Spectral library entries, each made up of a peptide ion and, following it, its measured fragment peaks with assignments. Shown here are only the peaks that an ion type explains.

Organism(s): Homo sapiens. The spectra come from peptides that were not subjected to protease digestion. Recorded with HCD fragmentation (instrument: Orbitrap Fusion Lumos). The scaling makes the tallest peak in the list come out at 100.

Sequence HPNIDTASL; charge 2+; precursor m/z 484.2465
110.071;21 immonium H
132.102;69 y1
159.076;6 int(AS)
173.092;5 int(TA)
199.071;4 int(DT-H2O)
201.123;28 y2-H2O
212.102;8 int(PN)
217.082;3 int(DT)
219.134;100 y2
229.118;7 int(ID)
235.119;45 b2
272.160;7 y3-H2O
289.140;3 b5 2+
325.187;8 int(PNI)
330.658;9 b6-H2O 2+
331.151;20 b3-H2O
339.665;4 b6 2+
349.162;4 b3
366.177;8 b7-H2O 2+
409.693;3 b8-H2O 2+
418.697;5 b8 2+
440.214;13 int(PNID)
462.246;5 b4
475.239;6 precursor-H2O 2+
541.262;4 int(PNIDT)
559.262;18 b5-H2O
577.272;21 b5
612.298;7 int(PNIDTA)
650.326;4 a6
660.310;42 b6-H2O
678.320;43 b6
721.363;24 a7
731.347;47 b7-H2O
749.357;59 b7
808.398;8 a8
812.416;4 y8-H2O
818.379;41 b8-H2O
836.391;25 b8
Assignment confidence: 99%

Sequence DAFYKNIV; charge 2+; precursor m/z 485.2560
118.086;11 y1
120.081;100 immonium F
136.076;54 immonium Y
159.076;27 a2
187.072;9 b2
334.140;6 b3
406.209;4 int(YKN)
473.308;7 y4
497.203;4 b4
519.294;5 int(YKNI)
553.277;5 int(FYKN)
636.371;9 y5
722.321;4 b6-NH3
739.340;17 b6
783.441;5 y6
852.424;4 b7
Assignment confidence: 95%

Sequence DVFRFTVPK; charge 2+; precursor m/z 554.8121
120.081;5 immonium F
129.102;18 y1-H2O
130.086;2 y1-NH3
147.113;11 y1
187.108;8 a2
201.123;1 int(TV)
215.103;3 b2
226.155;18 y2-H2O
227.139;2 y2-NH3
244.166;84 y2
343.234;2 y3
374.692;2 b6-H2O 2+
383.698;3 b6 2+
439.252;1 y7-NH3 2+
447.762;1 y7 2+
497.298;5 y8 2+
518.272;3 b4
545.805;2 precursor-H2O 2+
546.305;2 precursor-H2O 2+ isotope
546.802;2 precursor-H2O 2+ 2nd isotope
591.350;1 y5
637.344;1 a5
665.340;2 b5
738.393;3 a6
747.453;2 y6
748.379;5 b6-H2O
766.389;21 b6
837.462;52 a7
847.448;7 b7-H2O
848.438;2 b7-NH3
865.457;100 b7
894.521;7 y7
Assignment confidence: 99%

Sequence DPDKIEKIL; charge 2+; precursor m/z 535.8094
132.102;38 y1
185.092;17 a2
213.087;20 b2
245.186;20 y2
310.102;6 b3-H2O
328.114;13 b3
341.181;6 int(PDK)
371.230;8 int(KIE)
373.281;6 y3
413.720;19 b7 2+
438.196;7 b4-H2O
454.265;7 int(PDKI)
456.209;11 b4
461.256;28 b8-H2O 2+
469.289;8 y8-H2O 2+
470.261;41 b8 2+
478.295;100 y8 2+
484.313;8 y4-H2O
502.325;6 y4
526.800;48 precursor-H2O 2+
551.280;6 b5-H2O
569.293;18 b5
583.306;8 int(PDKIE)
615.407;9 y5
698.336;22 b6
711.405;13 int(PDKIEK)
743.503;11 y6
826.438;95 b7
858.532;10 y7
921.509;6 b8-H2O
939.517;7 b8
Assignment confidence: 99%

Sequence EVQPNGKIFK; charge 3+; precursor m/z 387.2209
120.081;82 immonium F
129.102;100 y1-H2O
130.086;37 y1-NH3
147.113;54 y1
201.123;53 a2
211.108;28 b2-H2O
276.171;10 y2-H2O
294.181;50 y2
300.167;17 int(NGK)
339.166;16 b3-H2O
353.717;7 y6 2+
393.730;19 y7-NH3 2+
397.220;8 int(PNGK)
402.243;69 y7 2+
407.264;28 y3
413.252;24 int(NGKI)
457.760;43 y8-NH3 2+
507.270;13 b9 2+
510.305;9 int(PNGKI)
517.348;7 y4-H2O
592.382;39 y5
657.373;11 int(PNGKIF)
689.402;10 y6-NH3
706.424;72 y6
Assignment confidence: 99%